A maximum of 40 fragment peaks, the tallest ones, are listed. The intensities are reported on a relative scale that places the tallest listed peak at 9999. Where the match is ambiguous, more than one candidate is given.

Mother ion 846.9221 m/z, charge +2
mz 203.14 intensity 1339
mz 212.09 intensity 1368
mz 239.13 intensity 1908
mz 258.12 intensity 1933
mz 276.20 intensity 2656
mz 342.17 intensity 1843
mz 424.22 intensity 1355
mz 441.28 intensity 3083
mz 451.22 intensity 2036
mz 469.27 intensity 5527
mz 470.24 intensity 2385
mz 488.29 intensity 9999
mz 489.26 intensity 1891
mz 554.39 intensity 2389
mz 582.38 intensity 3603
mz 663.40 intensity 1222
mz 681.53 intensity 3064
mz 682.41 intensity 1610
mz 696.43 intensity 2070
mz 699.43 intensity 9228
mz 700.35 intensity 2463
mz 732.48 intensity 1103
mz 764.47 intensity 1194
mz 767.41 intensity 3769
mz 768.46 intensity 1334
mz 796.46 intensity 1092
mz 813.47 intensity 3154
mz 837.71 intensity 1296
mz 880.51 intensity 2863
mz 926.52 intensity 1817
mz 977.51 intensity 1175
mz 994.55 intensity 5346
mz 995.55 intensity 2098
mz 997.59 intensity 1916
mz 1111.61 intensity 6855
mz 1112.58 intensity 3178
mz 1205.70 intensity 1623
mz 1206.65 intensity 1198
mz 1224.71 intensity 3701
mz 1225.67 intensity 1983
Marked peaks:
m/z 203.14: a2
m/z 258.12: y2-H2O
m/z 276.20: y2
m/z 451.22: b4-H2O
m/z 469.27: b4
m/z 488.29: y4
m/z 489.26: y4 isotope
m/z 554.39: a5
m/z 582.38: b5
m/z 681.53: y12^2
m/z 696.43: b6
m/z 699.43: y6
m/z 700.35: y6 isotope
m/z 767.41: b7
m/z 768.46: b7 isotope
m/z 796.46: y7-NH3
m/z 813.47: y7
m/z 880.51: b8
m/z 926.52: y8
m/z 977.51: b9-NH3
m/z 994.55: b9
m/z 995.55: b9 isotope
m/z 997.59: y9
m/z 1111.61: y10
m/z 1112.58: y10 isotope
m/z 1205.70: b11
m/z 1224.71: y11
m/z 1225.67: y11 isotope
Possible identities: {"MVTHINALNPNPDEK": "confident"}
Modified residues: none
Monoisotopic mass: 1691.8301 Da
Mass error: -0.3 ppm
Explained intensity: 82%
Neutral mass: 1691.830 Da

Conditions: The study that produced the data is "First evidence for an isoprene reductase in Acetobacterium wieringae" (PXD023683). Experimental condition: organism: enrichment culture (Acetobacterium wieringae and Comamonas sp.); material: cells; medium: H2/bicarbonate minimal medium; treatment: isoprene; time: 10 days. Proteins were proteolysed with trypsin. Fragmentation by HCD; spectra measured on Orbitrap Fusion Lumos. The fragment scans are low resolution (about ±0.5 m/z).